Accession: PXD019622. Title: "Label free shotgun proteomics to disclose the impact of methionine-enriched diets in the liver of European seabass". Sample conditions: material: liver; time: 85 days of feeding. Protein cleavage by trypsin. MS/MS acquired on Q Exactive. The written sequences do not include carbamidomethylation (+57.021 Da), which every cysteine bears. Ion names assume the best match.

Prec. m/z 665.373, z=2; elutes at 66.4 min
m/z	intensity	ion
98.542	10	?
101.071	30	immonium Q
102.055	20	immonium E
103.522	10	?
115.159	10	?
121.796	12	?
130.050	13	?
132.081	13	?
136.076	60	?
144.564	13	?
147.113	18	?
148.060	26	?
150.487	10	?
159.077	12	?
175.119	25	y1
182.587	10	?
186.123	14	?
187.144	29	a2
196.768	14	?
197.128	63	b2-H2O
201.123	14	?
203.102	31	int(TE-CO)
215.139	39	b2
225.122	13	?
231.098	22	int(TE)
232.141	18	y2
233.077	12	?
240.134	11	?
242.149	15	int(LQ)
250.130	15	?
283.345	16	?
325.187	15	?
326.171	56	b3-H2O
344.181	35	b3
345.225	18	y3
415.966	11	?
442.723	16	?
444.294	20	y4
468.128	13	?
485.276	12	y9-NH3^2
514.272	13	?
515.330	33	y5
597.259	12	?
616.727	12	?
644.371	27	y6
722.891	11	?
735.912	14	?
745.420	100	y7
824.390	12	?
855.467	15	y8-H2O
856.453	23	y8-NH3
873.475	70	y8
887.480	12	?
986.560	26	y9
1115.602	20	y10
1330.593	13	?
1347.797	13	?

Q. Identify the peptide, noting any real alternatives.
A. ITELQTEAVIGR
Confidence: very high

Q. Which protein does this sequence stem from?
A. RNA helicase (dhx58, A0A8C4NUI7), residues 522 to 533.

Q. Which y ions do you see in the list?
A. y1, y2, y3, y4, y5, y6, y7, y8, y9 and y10.

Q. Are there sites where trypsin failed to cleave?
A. No site was missed.